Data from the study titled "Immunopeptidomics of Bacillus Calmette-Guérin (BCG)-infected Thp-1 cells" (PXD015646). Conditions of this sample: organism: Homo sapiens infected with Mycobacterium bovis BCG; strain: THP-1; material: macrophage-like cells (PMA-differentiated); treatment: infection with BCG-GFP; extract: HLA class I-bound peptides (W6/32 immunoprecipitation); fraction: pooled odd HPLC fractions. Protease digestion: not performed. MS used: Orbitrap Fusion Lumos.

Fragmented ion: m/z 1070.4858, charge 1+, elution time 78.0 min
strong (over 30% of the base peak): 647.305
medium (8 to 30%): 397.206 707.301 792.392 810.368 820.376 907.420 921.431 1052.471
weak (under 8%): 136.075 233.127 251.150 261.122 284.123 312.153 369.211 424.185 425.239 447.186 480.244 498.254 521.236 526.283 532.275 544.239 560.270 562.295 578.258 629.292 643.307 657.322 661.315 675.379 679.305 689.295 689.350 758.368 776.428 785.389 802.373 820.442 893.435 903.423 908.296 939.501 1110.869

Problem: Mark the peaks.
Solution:
y6: 647.305
y7 +Y: 810.368
y8 +P: 907.420
b2 +YP: 261.122
b3 +Y: 424.185
b4 +P: 521.236
b5 +G: 578.258
b6 +E: 707.301
b7 +L: 820.376
b8 +T: 921.431
y6-H2O: 629.292
b6-H2O: 689.295
b7-H2O: 802.373
b8-H2O: 903.423
a2: 233.127
a6: 679.305
a7: 792.392
a8: 893.435
p-H2O: 1052.471
int. PGE: 284.123
int. PGEL: 397.206
int. YPGE: 447.186
int. PGELT: 498.254
int. PYPGE: 544.239
int. PYPGEL: 657.322
Y immonium: 136.075

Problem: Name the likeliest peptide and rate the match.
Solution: YPYPGELTM (99%)

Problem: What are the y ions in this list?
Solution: y6, y7 and y8.

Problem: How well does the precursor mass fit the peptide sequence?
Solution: With a calculated m/z of 1070.4863, the error comes to -0.5 ppm.